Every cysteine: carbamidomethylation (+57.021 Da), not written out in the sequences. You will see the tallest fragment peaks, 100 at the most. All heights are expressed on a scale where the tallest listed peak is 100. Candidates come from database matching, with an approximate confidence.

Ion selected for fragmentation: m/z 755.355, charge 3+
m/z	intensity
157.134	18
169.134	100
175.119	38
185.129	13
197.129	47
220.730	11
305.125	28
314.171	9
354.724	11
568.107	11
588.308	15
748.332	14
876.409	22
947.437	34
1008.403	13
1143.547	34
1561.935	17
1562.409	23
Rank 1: ALYGETEDEIPVAQCGEQVR
Reliability: highly likely, 90%
Theoretical neutral mass: 2263.0427 Da
Matched intensity: 76%
Bonds covered: 8 of 19
From protein: Elongation factor 1-alpha (SMACR_03426, A0A8S8ZCE2)
Position in protein: 574-593
Stretches of unproven order: A1-L2, Y3-E9, P11-V12, G16-V19
Fragment matches: 169.134 int. PV-CO, 197.129 int. PV, 175.119 y1, 1143.547 y10, 947.437 y8, 876.409 y7, 157.134 a2, 588.308 y5, 748.332 y6, 1008.403 b9, 185.129 b2

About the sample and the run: Organism of origin: Sordaria macrospora. Conditions of this sample: material: mycelium, biotin affinity-enriched proteins; medium: Biomalt maize medium. The protease used was trypsin. Instrument: Q Exactive HF. Fragments with a clear isotope pattern were recalculated as singly charged ions.